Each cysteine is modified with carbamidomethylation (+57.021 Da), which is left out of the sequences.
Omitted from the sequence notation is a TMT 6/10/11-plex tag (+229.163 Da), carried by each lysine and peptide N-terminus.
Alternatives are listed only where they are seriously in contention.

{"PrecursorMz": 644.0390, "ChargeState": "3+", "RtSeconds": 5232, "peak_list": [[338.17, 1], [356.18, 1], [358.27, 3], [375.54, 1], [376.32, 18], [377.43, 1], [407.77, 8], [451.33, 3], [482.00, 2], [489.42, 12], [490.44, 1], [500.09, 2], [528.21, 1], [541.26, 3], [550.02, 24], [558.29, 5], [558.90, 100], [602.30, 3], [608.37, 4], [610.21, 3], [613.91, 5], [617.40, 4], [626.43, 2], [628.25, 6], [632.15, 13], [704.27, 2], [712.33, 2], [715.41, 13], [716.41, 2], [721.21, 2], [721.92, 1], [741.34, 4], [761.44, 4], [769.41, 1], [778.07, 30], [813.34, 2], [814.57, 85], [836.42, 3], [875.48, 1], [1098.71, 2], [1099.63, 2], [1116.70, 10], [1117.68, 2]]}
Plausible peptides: {"ATAEIVPGSNGSQLK": "99%"}
Mods: only the fixed ones | Precursor error: +0.8 ppm | Protein match: Membrane protein (PAPYR_5999, A0ABQ8ULF5) | Taxon: Paratrimastix pyriformis | Residues whose order the peaks leave open: A1-E4, P7-N10
Matched peaks: 376.32 y1, 489.42 y2, 617.40 y3, 761.44 y5, 1116.70 y9, 558.90 y9++, 608.37 y10++, 602.30 b4, 715.41 b5, 814.57 b6, 407.77 b6++, 613.91 b11++, 778.07 b14++, 550.02 y9-H2O++, 712.33 b13-H2O++, 377.43 y1 13C, 490.44 y2 13C, 716.41 b5 13C, 1117.68 y9 13C

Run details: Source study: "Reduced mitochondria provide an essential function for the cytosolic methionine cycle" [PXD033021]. Derived from Paratrimastix pyriformis. Sample details: material: cells; tmt channels: differential centrifugation subcellular fractions (LOPIT). Digestion of the proteins employed trypsin. MS instrument: Orbitrap Fusion | fragmentation: CID. Fragment masses are of low resolution, good to about 0.5 m/z.